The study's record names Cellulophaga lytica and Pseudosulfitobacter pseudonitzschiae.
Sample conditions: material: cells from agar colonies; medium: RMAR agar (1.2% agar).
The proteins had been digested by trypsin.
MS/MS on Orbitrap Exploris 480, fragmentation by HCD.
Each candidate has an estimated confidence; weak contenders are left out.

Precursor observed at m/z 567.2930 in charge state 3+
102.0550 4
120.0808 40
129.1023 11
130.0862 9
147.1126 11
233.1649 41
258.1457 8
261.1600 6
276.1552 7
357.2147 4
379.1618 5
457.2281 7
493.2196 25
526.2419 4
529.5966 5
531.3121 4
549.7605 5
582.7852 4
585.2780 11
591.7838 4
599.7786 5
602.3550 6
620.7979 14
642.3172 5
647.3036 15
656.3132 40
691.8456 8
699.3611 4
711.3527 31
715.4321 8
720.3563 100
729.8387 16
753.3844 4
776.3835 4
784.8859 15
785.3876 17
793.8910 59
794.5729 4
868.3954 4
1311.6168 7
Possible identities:
1. LFGSISNIDLAAAIEK with a calcium ion in place of two protons (+37.947 Da) (unlocalised), 0.90
Source protein: Large ribosomal subunit protein bL9 (rplI, F0RHN5)
Taxon: Cellulophaga lytica
Observed mass: 1698.857 Da
Assigned peaks:
102.0550 E immonium
120.0808 F immonium
129.1023 y1-H2O
130.0862 y1-NH3
147.1126 y1
233.1649 a2
258.1457 y2-H2O
261.1600 b2
276.1552 y2
529.5966 y15+++
531.3121 y5
582.7852 y11-H2O++
591.7838 y11++
602.3550 y6
691.8456 y13++
711.3527 y14-H2O++
715.4321 y7
720.3563 y14++
784.8859 y15-H2O++
785.3876 y15-H2O++ iso1
793.8910 y15++
1311.6168 b13